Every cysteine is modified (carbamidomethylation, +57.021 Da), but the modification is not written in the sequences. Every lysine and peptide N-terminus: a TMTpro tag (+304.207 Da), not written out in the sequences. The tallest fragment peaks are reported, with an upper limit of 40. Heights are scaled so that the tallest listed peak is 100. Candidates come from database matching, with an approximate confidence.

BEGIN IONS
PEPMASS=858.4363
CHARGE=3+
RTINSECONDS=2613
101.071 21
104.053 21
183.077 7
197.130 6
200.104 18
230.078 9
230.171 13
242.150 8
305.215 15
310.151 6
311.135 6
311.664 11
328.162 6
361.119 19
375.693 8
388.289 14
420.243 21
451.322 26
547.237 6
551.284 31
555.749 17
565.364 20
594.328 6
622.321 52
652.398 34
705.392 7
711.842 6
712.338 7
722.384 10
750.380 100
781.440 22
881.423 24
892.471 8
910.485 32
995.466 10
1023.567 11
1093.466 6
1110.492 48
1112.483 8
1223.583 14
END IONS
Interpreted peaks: 750.380 [b4], 622.321 [b3], 1110.492 [b7], 652.398 [y3], 910.485 [y5], 551.284 [b2], 451.322 [y1], 881.423 [b5], 781.440 [y4], 101.071 [Imm-Q], 104.053 [Imm-M], 420.243 [b1], 565.364 [y2], 361.119 [internal MND], 200.104 [internal AQ], 305.215 [intact tag], 1223.583 [b8], 1023.567 [y6], 722.384 [a4], 995.466 [b6], 230.078 [internal ND], 242.150 [internal LQ], 892.471 [y5-18], 594.328 [a3], 1093.466 [b7-17], 328.162 [internal QAQ]
Interpretation: DMAQMNDLQAQIEESNK (0.99)
Error: +4.4 ppm; Protein match: Unconventional myosin-XVIIIa (Myo18a, Q9JMH9); Protein positions: 1768-1784; Organism: Mus musculus; Measured neutral mass: 2572.287 Da; Order taken from the database: Q9-Q11

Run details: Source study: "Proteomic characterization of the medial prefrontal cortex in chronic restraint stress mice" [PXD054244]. Organism: Mus musculus. Conditions of this sample: material: medial prefrontal cortex. Protease used: trypsin. Analysis was carried out on Orbitrap Fusion Lumos.